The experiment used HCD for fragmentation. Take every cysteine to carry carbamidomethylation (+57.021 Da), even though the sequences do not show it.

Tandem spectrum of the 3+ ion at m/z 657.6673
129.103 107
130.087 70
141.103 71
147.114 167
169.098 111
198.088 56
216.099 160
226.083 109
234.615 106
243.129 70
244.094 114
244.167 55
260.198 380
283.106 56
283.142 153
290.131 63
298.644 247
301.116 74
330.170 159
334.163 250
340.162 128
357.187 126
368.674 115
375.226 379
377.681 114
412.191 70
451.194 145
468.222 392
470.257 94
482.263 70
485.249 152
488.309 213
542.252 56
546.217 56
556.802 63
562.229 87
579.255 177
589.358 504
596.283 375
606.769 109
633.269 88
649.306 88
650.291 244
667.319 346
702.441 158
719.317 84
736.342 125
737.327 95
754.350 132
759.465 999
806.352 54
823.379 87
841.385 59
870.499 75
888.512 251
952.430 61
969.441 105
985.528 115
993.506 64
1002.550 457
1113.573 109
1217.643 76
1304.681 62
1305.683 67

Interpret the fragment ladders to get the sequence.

The precursor, m/z 657.6673 with charge state 3+, has neutral mass 1969.980 Da.

y ladder from the C-terminus, baseline water + proton = 19.018:
y1 147.114: +128.096 = K
y2 260.198: +113.084 = L/I
y3 375.226: +115.028 = D
y4 488.309: +113.083 = L/I
y5 589.358: +101.049 = T
y6 702.441: +113.083 = L/I
y7 759.465: +57.024 = G
y8 888.512: +129.047 = E
y9 1002.550: +114.038 = N
y11 1217.643: +215.093 = possibly N + T, or Q + S
y12 1304.681: +87.038 = S
Intact peptide (MH+) less the final y ion: 666.31 = unidentified residues

b-ion series, N-terminus onward, starting at 1.007 (a proton):
b2 169.098: +168.091 = possibly A + P
b3 283.142: +114.044 = N
b4 340.162: +57.020 = G
b5 468.222: +128.060 = Q
b6 596.283: +128.061 = Q
b7 667.319: +71.036 = A
b8 754.350: +87.031 = S
b9 841.385: +87.035 = S
b10 969.441: +128.056 = Q

So far the sequence reads {168.091}NGQQASSQNEGLTLDLK, with masses in place of the unread parts. L stands for leucine or isoleucine, which have the same mass.

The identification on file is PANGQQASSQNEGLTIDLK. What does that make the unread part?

Gap 168.091 -> PA (168.090)
Whole peptide: calculated 1969.970 Da, measured 1969.980.

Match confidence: 99%
Marked peaks: y7 759.465, y5 589.358, y9 1002.550, b5 468.222, y2 260.198, y3 375.226, b6 596.283, b7 667.319, y8 888.512, b7-NH3 650.291, y4 488.309, b6-NH3 579.255, y1 147.114, internal-SQ 216.099, internal-TID 330.170, y6 702.441, b3 283.142, b5-NH3 451.194, b8 754.350, b4 340.162, b8-H2O 736.342, y9-NH3 985.528, internal-NE 244.094, b2 169.098, internal-NE-H2O 226.083, y1-H2O 129.103, b10 969.441, b8-NH3 737.327, b7-H2O 649.306, b9-H2O 823.379, y11 1217.643, y8-H2O 870.499, internal-NEG 301.116, a2 141.103, y1-NH3 130.087, y12 isotope 1305.683, y10-H2O 2+ 556.802, y12 1304.681, b9 841.385, internal-SQ-H2O 198.088, internal-NEG-H2O 283.106